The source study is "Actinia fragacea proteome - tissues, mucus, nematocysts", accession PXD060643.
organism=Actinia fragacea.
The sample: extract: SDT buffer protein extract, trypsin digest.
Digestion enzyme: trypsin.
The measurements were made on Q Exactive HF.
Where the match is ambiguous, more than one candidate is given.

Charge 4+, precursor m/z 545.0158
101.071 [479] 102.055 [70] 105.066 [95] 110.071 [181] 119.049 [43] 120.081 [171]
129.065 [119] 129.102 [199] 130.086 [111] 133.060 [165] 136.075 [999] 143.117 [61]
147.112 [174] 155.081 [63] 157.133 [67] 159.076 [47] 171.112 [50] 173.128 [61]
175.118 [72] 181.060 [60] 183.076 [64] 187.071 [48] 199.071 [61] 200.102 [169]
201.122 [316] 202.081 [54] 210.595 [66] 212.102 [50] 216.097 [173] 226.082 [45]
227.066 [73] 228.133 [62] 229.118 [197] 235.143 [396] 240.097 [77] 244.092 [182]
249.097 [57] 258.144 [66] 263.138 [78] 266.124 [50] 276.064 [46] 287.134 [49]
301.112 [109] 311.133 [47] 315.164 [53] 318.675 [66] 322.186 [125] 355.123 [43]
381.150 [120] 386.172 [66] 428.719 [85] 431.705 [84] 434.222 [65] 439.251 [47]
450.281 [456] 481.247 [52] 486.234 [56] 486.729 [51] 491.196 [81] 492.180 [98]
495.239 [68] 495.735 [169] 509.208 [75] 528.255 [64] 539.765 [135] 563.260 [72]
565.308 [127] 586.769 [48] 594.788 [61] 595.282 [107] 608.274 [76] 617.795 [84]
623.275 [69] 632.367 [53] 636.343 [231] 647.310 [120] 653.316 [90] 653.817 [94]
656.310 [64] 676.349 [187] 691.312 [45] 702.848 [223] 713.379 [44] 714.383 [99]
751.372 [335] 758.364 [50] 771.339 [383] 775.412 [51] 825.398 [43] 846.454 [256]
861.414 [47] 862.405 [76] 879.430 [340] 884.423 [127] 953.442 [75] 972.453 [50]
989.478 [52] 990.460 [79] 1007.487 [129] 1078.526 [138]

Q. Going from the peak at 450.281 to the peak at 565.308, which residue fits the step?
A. The difference is 115.027, which corresponds to aspartate (D), residue mass 115.027.

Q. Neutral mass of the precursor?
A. 2176.034 Da, i.e. (m/z − 1.00728) × 4.

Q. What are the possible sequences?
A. YVQHGADLSQAQQDADFRK
Estimated confidence: 99%

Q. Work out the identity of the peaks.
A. y1 +K (147.11), y3 +FR (450.28), y4 +D (565.31), y5 +A (636.34), y5(2+) (318.68), y6 +D (751.37), y7 +Q (879.43), y8 +Q (1007.49), y9 +A (1078.53), y9(2+) (539.77), y11(2+) +SQ (647.31), y15(2+) (825.40), b2 +YV (263.14), b4 +QH (528.26), b6 +GA (656.31), b7 +D (771.34), b7(2+) (386.17), b8 +L (884.42), b9(2+) +S (486.23), y1-H2O (129.10), y1-NH3 (130.09), y7-H2O (861.41), y7-NH3 (862.41), y7-NH3(2+) (431.71), y8-H2O (989.48), y8-NH3 (990.46), y8-H2O(2+) (495.24), y8-NH3(2+) (495.74), y10-H2O(2+) (594.79), y10-NH3(2+) (595.28), b9-H2O (953.44), a2 (235.14), int(GA) (129.07), int(AD-CO) (159.08), int(LS-CO) (173.13), int(AD) (187.07), int(QA) (200.10), int(LS) (201.12), int(SQ) (216.10), int(VQ) (228.13), int(DL) (229.12), int(QD) (244.09), int(QH) (266.12), int(SQA) (287.13), int(HGAD) (381.15), immonium Q (101.07), immonium H (110.07), immonium F (120.08), immonium Y (136.08)

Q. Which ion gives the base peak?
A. The identity of the m/z 136.075 peak is immonium Y: the immonium ion of tyrosine.